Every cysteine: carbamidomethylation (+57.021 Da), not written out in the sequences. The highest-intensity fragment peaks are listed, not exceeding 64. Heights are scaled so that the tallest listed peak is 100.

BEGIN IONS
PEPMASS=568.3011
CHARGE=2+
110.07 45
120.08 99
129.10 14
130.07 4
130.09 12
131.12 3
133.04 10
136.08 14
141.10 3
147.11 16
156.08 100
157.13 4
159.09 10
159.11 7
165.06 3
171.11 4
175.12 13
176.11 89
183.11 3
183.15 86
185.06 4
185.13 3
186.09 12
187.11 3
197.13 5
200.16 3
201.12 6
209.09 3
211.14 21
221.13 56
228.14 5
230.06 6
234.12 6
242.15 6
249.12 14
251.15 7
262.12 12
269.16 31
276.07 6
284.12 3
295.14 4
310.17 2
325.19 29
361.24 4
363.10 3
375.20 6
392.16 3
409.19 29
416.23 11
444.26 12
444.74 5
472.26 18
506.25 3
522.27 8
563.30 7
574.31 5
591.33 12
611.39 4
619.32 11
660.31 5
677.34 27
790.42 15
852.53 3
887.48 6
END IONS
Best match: FTPINFFLH (confident)
Modified residues: none
Molecular formula: C58H78N12O12
Monoisotopic mass: 1134.5862 Da
Intensity explained: 67%
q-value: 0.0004
Termini: one end was not made by the enzyme
Fragment matches:
mz,ion
110.07,imm H
120.08,imm F
156.08,y1
183.15,int PI-CO
211.14,int PI
221.13,a2
228.14,int IN
234.12,int NF-CO
249.12,b2
251.15,y2-H2O
262.12,int NF
269.16,y2
295.14,int FF
325.19,int PIN
375.20,int INF
409.19,int NFF
416.23,y3
472.26,int PINF
522.27,int INFF
563.30,y4
619.32,int PINFF
660.31,y5-NH3
677.34,y5
790.42,y6
887.48,y7

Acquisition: Organisms in this study: Spodoptera frugiperda and Trichoplusia ni. Sample conditions: strain: Sf21; material: cells; extract: tryptic peptides, high pH reversed-phase prefractionated; method: MaxQuant Andromeda peak list, HCD FTMS. The peptides result from digestion with trypsin. Peaks come from MaxQuant's processed lists, in which most multiply charged fragments are given as 1+.